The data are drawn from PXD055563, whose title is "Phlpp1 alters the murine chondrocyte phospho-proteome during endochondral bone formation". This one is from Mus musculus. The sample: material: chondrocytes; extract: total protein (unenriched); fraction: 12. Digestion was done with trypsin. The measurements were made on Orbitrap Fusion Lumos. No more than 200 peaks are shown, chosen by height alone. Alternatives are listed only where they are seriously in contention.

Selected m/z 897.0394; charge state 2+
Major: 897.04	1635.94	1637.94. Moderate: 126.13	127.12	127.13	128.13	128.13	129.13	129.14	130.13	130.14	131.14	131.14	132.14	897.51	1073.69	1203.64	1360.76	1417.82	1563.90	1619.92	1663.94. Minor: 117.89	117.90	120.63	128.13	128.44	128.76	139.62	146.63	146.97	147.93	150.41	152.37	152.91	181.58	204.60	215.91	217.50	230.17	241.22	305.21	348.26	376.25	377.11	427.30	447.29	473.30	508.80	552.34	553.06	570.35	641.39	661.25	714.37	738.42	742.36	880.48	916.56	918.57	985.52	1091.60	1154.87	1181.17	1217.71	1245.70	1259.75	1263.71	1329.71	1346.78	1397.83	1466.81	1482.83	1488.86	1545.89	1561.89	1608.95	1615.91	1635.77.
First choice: (tmtpro)-AASGEAK(tmtpro)PK(tmtpro) and a sodium ion in place of a proton (+21.982 Da), position not fixed by the fragments
Confidence: 40%
Neutral mass: 1792.064 Da
Peak annotations:
reporter ion 126.13
reporter ion 127.12
reporter ion 127.13
reporter ion 128.13
reporter ion 128.13
reporter ion 128.13
reporter ion 129.13
reporter ion 129.14
reporter ion 130.13
reporter ion 130.14
reporter ion 131.14
reporter ion 131.14
reporter ion 132.14
cleaved tag 305.21
a1 348.26
b1 376.25
b2 447.29
a5 714.37
b5 742.36
p(2+) 897.04
a7 1217.71
b7 1245.70
y6 1259.75
y7 1346.78
y8 1417.82